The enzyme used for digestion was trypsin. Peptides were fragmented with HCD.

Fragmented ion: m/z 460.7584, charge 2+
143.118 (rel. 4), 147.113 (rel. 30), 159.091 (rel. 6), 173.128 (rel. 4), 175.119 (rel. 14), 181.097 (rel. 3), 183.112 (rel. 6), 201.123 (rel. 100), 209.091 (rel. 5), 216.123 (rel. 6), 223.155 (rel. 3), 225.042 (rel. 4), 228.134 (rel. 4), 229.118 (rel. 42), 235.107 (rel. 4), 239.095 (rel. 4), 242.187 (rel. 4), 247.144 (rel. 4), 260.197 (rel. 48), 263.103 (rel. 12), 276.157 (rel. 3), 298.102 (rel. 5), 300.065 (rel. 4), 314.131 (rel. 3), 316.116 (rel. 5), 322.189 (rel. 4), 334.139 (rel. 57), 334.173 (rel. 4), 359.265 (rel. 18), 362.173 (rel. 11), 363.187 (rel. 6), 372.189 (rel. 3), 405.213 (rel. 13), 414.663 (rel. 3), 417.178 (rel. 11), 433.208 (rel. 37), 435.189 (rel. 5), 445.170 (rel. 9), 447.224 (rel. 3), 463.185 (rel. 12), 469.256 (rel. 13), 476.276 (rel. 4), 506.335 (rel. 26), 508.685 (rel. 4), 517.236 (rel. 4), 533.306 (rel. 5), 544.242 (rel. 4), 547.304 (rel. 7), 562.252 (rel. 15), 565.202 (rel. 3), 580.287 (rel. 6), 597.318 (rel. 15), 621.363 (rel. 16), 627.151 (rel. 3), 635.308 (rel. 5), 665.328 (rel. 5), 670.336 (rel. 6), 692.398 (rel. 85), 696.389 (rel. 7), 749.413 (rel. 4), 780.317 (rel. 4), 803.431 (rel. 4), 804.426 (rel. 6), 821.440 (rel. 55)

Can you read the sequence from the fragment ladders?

Neutral precursor mass: 919.502 Da, from m/z 460.7584 at charge 2+.

The y series goes from the C-terminus, and its starting value is water plus a proton (19.018):
y1 147.113: +128.095 = K
y2 260.197: +113.084 = L/I
y3 359.265: +99.068 = V
y4 506.335: +147.070 = F
y5 621.363: +115.028 = D
y6 692.398: +71.035 = A
y7 821.440: +129.042 = E
Difference between MH+ and the last y ion: 99.07 = V

b series, N-terminal residue first, counted from a proton (1.007):
b2 229.118: +228.111 = a mass that would fit D + L/I, or E + V, or M + P
b? 562.252: +333.134 = a mass that would fit F + W, or M(+15.99) + W
Last b -> MH+ - H2O (whole peptide): 340.25 = an unresolved gap

Calculated mass 919.501 Da; matched peptide VEADFVLK. The ladders do not distinguish L from I.

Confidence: 99%
What each peak is: 147.113 (y1), 260.197 (y2), 359.265 (y3), 506.335 (y4), 621.363 (y5), 692.398 (y6), 821.440 (y7), 229.118 (b2), 562.252 (b5), 242.187 (y2-H2O), 803.431 (y7-H2O), 544.242 (b5-H2O), 201.123 (a2), 235.107 (int. DF-CO), 247.144 (int. FV), 263.103 (int. DF), 298.102 (int. EAD-H2O), 316.116 (int. EAD), 334.139 (int. ADF), 362.173 (int. DFV), 433.208 (int. ADFV), 463.185 (int. EADF)